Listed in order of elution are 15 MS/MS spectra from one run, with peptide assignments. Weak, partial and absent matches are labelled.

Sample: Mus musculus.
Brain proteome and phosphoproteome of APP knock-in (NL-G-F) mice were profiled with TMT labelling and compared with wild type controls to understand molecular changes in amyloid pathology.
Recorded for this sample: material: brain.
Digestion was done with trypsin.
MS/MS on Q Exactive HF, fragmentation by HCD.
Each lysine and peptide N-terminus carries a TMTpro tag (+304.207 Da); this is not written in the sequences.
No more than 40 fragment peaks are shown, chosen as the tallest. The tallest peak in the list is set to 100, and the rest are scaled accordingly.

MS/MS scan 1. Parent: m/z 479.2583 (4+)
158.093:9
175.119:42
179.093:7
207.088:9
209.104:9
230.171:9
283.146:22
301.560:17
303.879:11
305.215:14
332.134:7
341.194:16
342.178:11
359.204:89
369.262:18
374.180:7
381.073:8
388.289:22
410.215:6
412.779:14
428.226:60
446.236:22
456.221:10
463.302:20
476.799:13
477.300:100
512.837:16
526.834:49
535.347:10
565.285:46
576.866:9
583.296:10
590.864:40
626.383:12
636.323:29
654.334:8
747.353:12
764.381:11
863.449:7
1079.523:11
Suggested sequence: KSEVQAHS[Phospho]PSR
Conf.: firm
Chemical formula: C66[13C]14H135N20[15N]4O27P; Mass error: +1.2 ppm; Matched intensity: 73%; Bonds covered: 8 of 10
Peak labels:
y_1-NH3 158.093
y_1 175.119
AH internal 209.104
y_5-H3PO4++ 283.146
intact tag 305.215
y_5++ 332.134
y_3-H2O 341.194
y_3-NH3 342.178
y_3 359.204
b_1++ 369.262
b_2++ 412.779
y_4-H3PO4 428.226
b_3++ 477.300
b_4++ 526.834
y_5-H3PO4 565.285
b_5++ 590.864
b_6++ 626.383
y_6-H3PO4 636.323
y_7-H3PO4 764.381
y_8-H3PO4 863.449
y_10-H3PO4 1079.523

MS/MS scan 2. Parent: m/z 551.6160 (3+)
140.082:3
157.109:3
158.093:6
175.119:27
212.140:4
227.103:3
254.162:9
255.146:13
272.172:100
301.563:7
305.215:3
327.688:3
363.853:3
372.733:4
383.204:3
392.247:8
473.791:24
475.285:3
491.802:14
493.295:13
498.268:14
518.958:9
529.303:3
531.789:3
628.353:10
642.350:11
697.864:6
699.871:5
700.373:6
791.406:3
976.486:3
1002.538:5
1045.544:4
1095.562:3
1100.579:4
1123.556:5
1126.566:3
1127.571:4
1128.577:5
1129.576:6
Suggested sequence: STPS[Phospho]LERPEPR
Conf.: firm
Chemical formula: C61[13C]7H115N18[15N]2O25P; Mass error: +0.4 ppm; Matched intensity: 64%; Bonds covered: 6 of 10
Peak labels:
y_1-H2O 157.109
y_1-NH3 158.093
y_1 175.119
PE internal 227.103
y_2-H2O 254.162
y_2-NH3 255.146
y_2 272.172
intact tag 305.215
y_5++ 327.688
y_3-H2O 383.204
b_1 392.247
b_2-H2O 475.285
b_2 493.295
y_4 498.268
p-H3PO4+++ 518.958
b_7-H3PO4++ 529.303
y_9-H3PO4++ 531.789
b_9-H3PO4++ 642.350

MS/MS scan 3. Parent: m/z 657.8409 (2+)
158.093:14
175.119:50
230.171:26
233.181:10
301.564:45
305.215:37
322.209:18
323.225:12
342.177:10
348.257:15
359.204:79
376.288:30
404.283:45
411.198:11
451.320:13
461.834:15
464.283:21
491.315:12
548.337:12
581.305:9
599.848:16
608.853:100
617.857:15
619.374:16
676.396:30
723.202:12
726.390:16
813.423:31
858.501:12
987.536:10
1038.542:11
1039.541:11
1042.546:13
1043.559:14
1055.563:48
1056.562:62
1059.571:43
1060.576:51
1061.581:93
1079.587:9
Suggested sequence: VSGAGLS[Phospho]PSR
Conf.: firm
Chemical formula: C46[13C]7H93N14[15N]2O20P; Mass error: +0.6 ppm; Matched intensity: 45%; Bonds covered: 7 of 9
Peak labels:
y_1-NH3 158.093
y_1 175.119
intact tag 305.215
y_3-NH3 342.177
y_3 359.204
a_1 376.288
b_1 404.283
b_2 491.315
b_3 548.337
p-H3PO4++ 608.853
b_4 619.374
b_5 676.396
y_8-H3PO4 726.390
y_9-H3PO4 813.423
b_7-H3PO4 858.501

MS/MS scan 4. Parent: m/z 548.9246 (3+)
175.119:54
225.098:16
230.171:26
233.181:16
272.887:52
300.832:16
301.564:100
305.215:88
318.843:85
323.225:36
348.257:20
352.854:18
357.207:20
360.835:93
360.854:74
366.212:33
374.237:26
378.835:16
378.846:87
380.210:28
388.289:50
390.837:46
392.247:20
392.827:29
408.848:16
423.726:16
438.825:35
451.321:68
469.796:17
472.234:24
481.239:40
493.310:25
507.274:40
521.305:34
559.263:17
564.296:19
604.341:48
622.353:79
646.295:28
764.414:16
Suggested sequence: SDGISS[Phospho]VYYNR
Conf.: tentative
Close rivals: SDGISSVY[Phospho]YNR, speculative; SDGISSVYY[Phospho]NR, speculative; SDGIS[Phospho]SVYYNR, speculative
Same sequence; the site is what is uncertain.
Peak labels, taking the likeliest candidate:
y_1 175.119
intact tag 305.215
b_1 392.247
b_2 507.274
b_3 564.296
b_5 764.414

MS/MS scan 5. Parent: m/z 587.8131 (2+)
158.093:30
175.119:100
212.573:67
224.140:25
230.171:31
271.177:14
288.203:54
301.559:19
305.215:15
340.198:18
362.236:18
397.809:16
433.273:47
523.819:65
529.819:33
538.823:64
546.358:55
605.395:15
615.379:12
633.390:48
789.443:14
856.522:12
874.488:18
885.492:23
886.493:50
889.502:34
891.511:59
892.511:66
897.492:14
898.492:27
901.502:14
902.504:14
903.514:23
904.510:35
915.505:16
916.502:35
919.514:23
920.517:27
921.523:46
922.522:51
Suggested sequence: GALSSS[Phospho]LR
Conf.: good
Chemical formula: C40[13C]7H85N12[15N]2O18P; Mass error: +3.2 ppm; Matched intensity: 36%; Bonds covered: 6 of 7
Peak labels:
y_1-NH3 158.093
y_1 175.119
y_2-NH3 271.177
y_2 288.203
intact tag 305.215
b_1 362.236
b_2 433.273
p-H3PO4++ 538.823
b_3 546.358
a_4 605.395
b_4-H2O 615.379
b_4 633.390
b_6-H3PO4 789.443

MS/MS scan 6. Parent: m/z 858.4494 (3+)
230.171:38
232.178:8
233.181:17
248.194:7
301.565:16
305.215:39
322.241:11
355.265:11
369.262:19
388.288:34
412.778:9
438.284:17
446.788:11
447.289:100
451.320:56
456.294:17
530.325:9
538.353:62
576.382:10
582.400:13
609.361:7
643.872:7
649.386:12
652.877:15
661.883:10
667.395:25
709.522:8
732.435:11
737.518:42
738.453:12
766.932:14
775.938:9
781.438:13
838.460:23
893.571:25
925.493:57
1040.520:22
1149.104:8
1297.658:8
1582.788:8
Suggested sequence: KSS[Phospho]PSTGSLDSGNESK
Conf.: good
Chemical formula: C86[13C]21H181N22[15N]6O41P; Mass error: +2.3 ppm; Matched intensity: 65%; Bonds covered: 11 of 15
Peak labels:
intact tag 305.215
b_1++ 369.262
b_2++ 412.778
b_3-H3PO4++ 447.289
y_1 451.320
y_2 538.353
y_3-H2O 649.386
b_8-H3PO4++ 661.883
y_3 667.395
a_1 709.522
b_1 737.518
b_10-H3PO4++ 775.938
y_4 781.438
y_5 838.460
b_3-H3PO4 893.571
y_6 925.493
y_7 1040.520
y_10 1297.658
y_13 1582.788

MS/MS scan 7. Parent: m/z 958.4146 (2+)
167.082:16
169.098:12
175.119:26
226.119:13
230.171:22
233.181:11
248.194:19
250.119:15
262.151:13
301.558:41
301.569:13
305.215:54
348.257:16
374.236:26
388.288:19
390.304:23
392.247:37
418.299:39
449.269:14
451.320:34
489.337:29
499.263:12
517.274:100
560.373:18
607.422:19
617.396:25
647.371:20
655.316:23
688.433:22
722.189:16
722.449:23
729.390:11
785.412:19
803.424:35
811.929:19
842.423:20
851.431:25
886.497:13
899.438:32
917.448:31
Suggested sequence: SGPTSS[Phospho]PFSS[Phospho]PASSR
Conf.: fair
Close rivals: SGPTS[Phospho]SPFSS[Phospho]PASSR, speculative; SGPTSS[Phospho]PFS[Phospho]SPASSR, speculative
Same sequence; the site is what is uncertain.
Peak labels, taking the likeliest candidate:
y_1 175.119
y_2 262.151
intact tag 305.215
b_1 392.247
b_2 449.269
y_5-H2O 499.263
y_5 517.274
b_4 647.371
b_6-H3PO4 803.424
y_9-H3PO4 917.448

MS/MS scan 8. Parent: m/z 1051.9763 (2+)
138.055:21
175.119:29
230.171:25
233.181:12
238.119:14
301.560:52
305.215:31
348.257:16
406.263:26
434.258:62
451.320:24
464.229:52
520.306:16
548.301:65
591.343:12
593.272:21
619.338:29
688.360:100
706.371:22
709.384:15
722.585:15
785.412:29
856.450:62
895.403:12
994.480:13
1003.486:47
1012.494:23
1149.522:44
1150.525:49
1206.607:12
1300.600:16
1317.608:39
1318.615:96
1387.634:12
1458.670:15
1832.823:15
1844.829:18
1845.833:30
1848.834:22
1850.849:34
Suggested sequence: ENAS[Phospho]PAPGTTAEEAMSR
Conf.: firm
Chemical formula: C76[13C]7H137N22[15N]2O35PS; Mass error: +3.3 ppm; Matched intensity: 53%; Bonds covered: 8 of 16
Peak labels:
y_1 175.119
intact tag 305.215
a_1 406.263
b_1 434.258
y_4 464.229
a_2 520.306
b_2 548.301
a_3 591.343
y_5 593.272
b_3 619.338
b_4-H3PO4 688.360
b_5-H3PO4 785.412
b_6-H3PO4 856.450
y_11 1149.522
y_11 isotope 1150.525
y_13 1317.608

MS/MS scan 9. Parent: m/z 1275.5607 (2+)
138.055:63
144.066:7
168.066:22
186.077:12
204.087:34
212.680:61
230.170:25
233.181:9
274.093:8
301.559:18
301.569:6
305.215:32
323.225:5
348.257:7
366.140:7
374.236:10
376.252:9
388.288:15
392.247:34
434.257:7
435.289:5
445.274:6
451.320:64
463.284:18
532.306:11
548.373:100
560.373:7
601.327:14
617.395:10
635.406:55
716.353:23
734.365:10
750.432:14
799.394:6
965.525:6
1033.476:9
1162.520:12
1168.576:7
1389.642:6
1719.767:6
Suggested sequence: SAS[Phospho]SDTS[Phospho]EELNSQDSPK
Conf.: speculative
Close rivals: SAS[Phospho]SDT[Phospho]SEELNSQDSPK, speculative; SASS[Phospho]DTS[Phospho]EELNSQDSPK, speculative; SASS[Phospho]DT[Phospho]SEELNSQDSPK, speculative
Same sequence; the site is what is uncertain.
Peak labels, taking the likeliest candidate:
intact tag 305.215
b_1 392.247
a_2 435.289
b_2-H2O 445.274
y_1 451.320
b_2 463.284
b_3-H3PO4 532.306
y_2 548.373
y_3-H2O 617.395
y_3 635.406
b_5-H3PO4 734.365
y_4 750.432
y_6 965.525

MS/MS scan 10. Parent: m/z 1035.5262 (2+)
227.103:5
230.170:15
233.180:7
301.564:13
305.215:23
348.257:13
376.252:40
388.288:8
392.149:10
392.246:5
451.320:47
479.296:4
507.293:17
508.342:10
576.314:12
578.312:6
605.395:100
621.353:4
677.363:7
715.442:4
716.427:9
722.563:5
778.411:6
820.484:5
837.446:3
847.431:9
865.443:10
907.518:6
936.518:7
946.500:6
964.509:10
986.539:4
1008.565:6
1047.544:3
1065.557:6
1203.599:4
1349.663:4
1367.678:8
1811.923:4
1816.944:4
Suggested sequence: AMS[Phospho]TTSVTSSQPGK
Conf.: good
Close rivals: AMST[Phospho]TSVTSSQPGK, speculative
Same sequence; the site is what is uncertain.
Chemical formula: C71[13C]14H147N18[15N]4O32PS; Mass error: +0.8 ppm; Matched intensity: 74%; Bonds covered: 8 of 13
Peak labels, taking the likeliest candidate:
intact tag 305.215
a_1 348.257
b_1 376.252
y_1 451.320
a_2 479.296
b_2 507.293
y_2 508.342
b_3-H3PO4 576.314
y_3 605.395
b_4-H3PO4 677.363
y_4-H2O 715.442
y_4-NH3 716.427
b_5-H3PO4 778.411
y_5 820.484
b_6-H3PO4 865.443
y_6 907.518
b_7-H3PO4 964.509
p-H3PO4++ 986.539
y_7 1008.565
b_8-H3PO4 1065.557
b_11-H3PO4 1367.678

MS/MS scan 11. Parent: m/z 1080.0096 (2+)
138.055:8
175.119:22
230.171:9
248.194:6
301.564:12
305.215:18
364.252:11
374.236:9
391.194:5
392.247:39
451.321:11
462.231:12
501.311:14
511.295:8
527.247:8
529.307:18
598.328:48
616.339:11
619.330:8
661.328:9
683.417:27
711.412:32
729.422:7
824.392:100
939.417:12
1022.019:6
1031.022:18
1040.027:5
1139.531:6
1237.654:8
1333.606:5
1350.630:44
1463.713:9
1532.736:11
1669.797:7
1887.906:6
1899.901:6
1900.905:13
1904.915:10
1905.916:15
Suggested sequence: SHS[Phospho]LPNSLDYAQASER
Conf.: firm
Chemical formula: C82[13C]7H141N24[15N]2O34P; Mass error: +1.4 ppm; Matched intensity: 75%; Bonds covered: 11 of 15
Peak labels:
y_1 175.119
intact tag 305.215
a_1 364.252
y_3 391.194
b_1 392.247
y_4 462.231
a_2 501.311
b_2-H2O 511.295
PNSLD internal 527.247
b_2 529.307
b_3-H3PO4 598.328
b_9-H3PO4++ 619.330
y_6 661.328
b_4-H3PO4 711.412
y_7 824.392
y_8 939.417
p-H3PO4++ 1031.022
y_10 1139.531
b_9-H3PO4 1237.654
y_12-NH3 1333.606
y_12 1350.630
y_13 1463.713
y_14-H3PO4 1532.736
y_15-H3PO4 1669.797

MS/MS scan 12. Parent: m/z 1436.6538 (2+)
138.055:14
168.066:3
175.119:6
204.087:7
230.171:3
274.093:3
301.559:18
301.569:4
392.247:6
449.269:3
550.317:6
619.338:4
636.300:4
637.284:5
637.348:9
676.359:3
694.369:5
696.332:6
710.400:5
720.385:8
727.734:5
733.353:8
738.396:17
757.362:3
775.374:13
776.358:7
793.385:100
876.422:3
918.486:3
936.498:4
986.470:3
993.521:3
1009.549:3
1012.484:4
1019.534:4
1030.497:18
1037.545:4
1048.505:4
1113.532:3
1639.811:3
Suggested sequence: SGTSTPTTPGSTAIT[Phospho]PGT[Phospho]PPSYSSR
Conf.: tentative
Close rivals: SGTSTPTTPGS[Phospho]TAITPGT[Phospho]PPSYSSR, speculative; SGTSTPTTPGST[Phospho]AITPGT[Phospho]PPSYSSR, speculative
Same sequence; the site is what is uncertain.
Peak labels, taking the likeliest candidate:
y_1 175.119
b_1 392.247
b_2 449.269
b_3 550.317
b_4-H2O 619.338
b_4 637.348
y_6 696.332
a_5 710.400
b_5-H2O 720.385
b_5 738.396
y_7-H2O 775.374
y_7-NH3 776.358
y_7 793.385
y_8-H3PO4 876.422
b_7-H2O 918.486
b_7 936.498
a_8 1009.549
b_8-H2O 1019.534
y_10-H3PO4 1030.497
b_8 1037.545

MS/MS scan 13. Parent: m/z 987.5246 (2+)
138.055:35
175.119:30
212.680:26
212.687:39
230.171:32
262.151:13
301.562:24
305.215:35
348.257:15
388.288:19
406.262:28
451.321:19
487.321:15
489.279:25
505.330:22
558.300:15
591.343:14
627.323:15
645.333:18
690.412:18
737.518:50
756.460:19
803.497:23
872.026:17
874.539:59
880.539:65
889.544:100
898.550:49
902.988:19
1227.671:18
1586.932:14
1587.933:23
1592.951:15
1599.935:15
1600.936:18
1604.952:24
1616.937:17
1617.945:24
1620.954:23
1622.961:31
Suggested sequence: KLS[Phospho]LTSS[Phospho]LNSR
Conf.: tentative
Close rivals: KLSLT[Phospho]SS[Phospho]LNSR, speculative; KLSLTS[Phospho]S[Phospho]LNSR, speculative
Same sequence; the site is what is uncertain.
Peak labels, taking the likeliest candidate:
y_1 175.119
y_2 262.151
intact tag 305.215
y_4 489.279
y_5-H3PO4 558.300
y_6-H3PO4 645.333
b_1 737.518

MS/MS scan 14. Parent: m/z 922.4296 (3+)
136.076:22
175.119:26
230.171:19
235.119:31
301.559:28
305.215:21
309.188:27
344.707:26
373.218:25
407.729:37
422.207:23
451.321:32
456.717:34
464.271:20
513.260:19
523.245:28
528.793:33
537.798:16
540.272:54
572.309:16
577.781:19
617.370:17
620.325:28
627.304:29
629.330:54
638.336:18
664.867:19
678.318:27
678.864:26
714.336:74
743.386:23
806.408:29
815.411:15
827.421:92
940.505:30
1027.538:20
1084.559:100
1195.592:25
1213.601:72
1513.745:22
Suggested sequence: RSS[Phospho]AGS[Phospho]LESNVEGSIISSPHMR
Conf.: fair
Close rivals: RS[Phospho]SAGS[Phospho]LESNVEGSIISSPHMR, speculative
Same sequence; the site is what is uncertain.
Peak labels, taking the likeliest candidate:
y_1 175.119
PH internal 235.119
intact tag 305.215
b_3-H3PO4++ 309.188
b_4-H3PO4++ 344.707
b_5-H3PO4++ 373.218
b_5++ 422.207
b_6-H3PO4++ 456.717
b_7-H3PO4++ 513.260
y_4-NH3 523.245
y_4 540.272
b_8-H3PO4++ 577.781
b_3-H3PO4 617.370
y_5 627.304
b_10-H3PO4++ 678.318
y_6 714.336
y_7 827.421
y_8 940.505
y_9 1027.538
y_10 1084.559
y_11-H2O 1195.592
y_11 1213.601
y_14 1513.745

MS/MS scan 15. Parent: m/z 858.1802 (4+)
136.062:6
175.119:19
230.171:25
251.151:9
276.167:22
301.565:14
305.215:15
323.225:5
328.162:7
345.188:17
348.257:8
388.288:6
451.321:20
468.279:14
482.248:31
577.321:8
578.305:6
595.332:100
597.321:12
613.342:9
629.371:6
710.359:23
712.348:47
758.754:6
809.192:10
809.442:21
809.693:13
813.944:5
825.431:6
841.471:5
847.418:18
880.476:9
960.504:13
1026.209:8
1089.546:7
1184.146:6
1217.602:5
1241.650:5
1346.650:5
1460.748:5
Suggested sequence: YEDIKS[Phospho]KEEQELHDIHS[Phospho]TR
Conf.: good
Chemical formula: C124[13C]21H234N32[15N]6O52P2; Mass error: +2.4 ppm; Matched intensity: 64%; Bonds covered: 7 of 18
Peak labels:
y_1 175.119
LH internal 251.151
y_2 276.167
intact tag 305.215
y_3-H3PO4 345.188
b_1 468.279
y_4-H3PO4 482.248
y_5-H3PO4 595.332
b_2 597.321
b_5++ 629.371
y_6-H3PO4 710.359
b_3 712.348
b_4 825.431
y_7-H3PO4 847.418
y_8-H3PO4 960.504
y_9-H3PO4 1089.546
y_10-H3PO4 1217.602
y_11-H3PO4 1346.650